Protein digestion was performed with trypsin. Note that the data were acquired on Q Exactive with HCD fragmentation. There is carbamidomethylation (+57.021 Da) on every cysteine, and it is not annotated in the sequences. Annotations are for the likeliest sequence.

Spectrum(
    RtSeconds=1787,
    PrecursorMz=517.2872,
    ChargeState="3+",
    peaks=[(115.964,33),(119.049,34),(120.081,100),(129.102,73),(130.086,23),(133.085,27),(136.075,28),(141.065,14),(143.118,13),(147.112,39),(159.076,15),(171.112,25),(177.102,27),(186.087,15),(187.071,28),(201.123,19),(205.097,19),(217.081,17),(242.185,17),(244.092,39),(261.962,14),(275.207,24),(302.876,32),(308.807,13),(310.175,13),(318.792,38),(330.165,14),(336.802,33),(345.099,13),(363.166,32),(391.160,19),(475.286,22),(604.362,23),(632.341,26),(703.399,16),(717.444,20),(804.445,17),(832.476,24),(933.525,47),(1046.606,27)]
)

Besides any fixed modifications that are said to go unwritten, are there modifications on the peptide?
Yes, it carries deamidation on Q11.

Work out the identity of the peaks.
147.112 is y1 | 275.207 is y2 | 604.362 is y5 | 717.444 is y6 | 832.476 is y7 | 933.525 is y8 | 1046.606 is y9 | 171.112 is b2 | 129.102 is y1-H2O | 130.086 is y1-NH3 | 143.118 is a2 | 244.092 is int(GEG) | 330.165 is int(LTD) | 391.160 is int(GEGF) | 120.081 is immonium F

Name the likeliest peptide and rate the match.
IGEGFLTDLSQ[+0.9840]LKK
ID confidence: 0.95
Other contenders: -

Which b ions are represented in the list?
b2.

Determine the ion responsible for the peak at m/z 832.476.
The annotation at m/z 832.476 is y7, which stands for the last 7 residues (DLSQLKK), charge 1+.

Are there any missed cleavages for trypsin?
After K13; 1 in total.

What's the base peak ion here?
The peak at m/z 120.081 is assigned to immonium F, which represents the immonium ion of phenylalanine.